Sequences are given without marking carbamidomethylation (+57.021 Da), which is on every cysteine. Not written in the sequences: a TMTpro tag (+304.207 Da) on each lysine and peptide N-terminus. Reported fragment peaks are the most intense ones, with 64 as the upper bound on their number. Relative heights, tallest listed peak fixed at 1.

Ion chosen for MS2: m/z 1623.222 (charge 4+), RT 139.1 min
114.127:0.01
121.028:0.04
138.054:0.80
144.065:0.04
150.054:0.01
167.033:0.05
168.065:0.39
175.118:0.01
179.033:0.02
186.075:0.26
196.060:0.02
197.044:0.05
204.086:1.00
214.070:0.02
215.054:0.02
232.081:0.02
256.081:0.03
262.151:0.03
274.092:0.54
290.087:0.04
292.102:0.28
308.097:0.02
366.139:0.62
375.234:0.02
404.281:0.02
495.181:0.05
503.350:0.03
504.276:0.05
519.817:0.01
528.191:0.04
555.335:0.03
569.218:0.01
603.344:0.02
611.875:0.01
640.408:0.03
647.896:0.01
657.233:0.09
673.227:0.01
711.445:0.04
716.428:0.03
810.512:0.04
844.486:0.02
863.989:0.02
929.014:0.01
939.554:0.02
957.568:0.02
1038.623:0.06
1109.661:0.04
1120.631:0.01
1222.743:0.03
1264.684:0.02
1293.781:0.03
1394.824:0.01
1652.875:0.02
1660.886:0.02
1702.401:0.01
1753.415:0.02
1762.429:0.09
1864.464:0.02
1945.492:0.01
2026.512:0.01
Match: VVHAVEVALATFNAESN(+3168.09)GSYLQLVEISR with an M+1 precursor
Probability correct: 0.90
Elemental formula: C262[13C]7H432N46[15N]2O134
Share of listed intensity explained: 91%
From protein: Alpha-2-HS-glycoprotein (AHSG, P12763)
Residues: 160-187
Organism: Bos taurus
Assignments: 204.086 (oxonium HexNAc), 138.054 (oxonium HexNAc fragment), 366.139 (oxonium HexHexNAc), 274.092 (oxonium NeuAc-H2O), 168.065 (oxonium HexNAc-2H2O), 292.102 (oxonium NeuAc), 186.075 (oxonium HexNAc-H2O), 1762.429 (Y1++), 657.233 (oxonium HexHexNAcNeuAc), 1038.623 (b7), 504.276 (y4), 290.087 (oxonium NeuGc-H2O), 1109.661 (b8), 711.445 (b4), 528.191 (oxonium Hex2HexNAc), 144.065 (oxonium HexNAc fragment), 810.512 (b5), 1222.743 (b9), 503.350 (b2), 262.151 (y2), 555.335 (b8++), 1293.781 (b10), 640.408 (b3), 716.428 (y6), 844.486 (y7), 1264.684 (y11), 939.554 (b6), 404.281 (b1), 375.234 (y3), 308.097 (oxonium NeuGc), 863.989 (b14++), 1660.886 (Y0++), 603.344 (y5), 957.568 (y8), 175.118 (y1), 519.817 (b7++), 611.875 (b9++), 1120.631 (y9), 1394.824 (b11)

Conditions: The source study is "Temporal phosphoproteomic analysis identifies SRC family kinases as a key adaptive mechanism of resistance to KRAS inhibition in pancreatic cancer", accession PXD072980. The sample was taken from Homo sapiens. Recorded for this sample: strain: SW1990; material: pancreatic cancer cells. Proteolysis was carried out with trypsin. The instrument was Orbitrap Exploris 480, and the fragmentation method was HCD.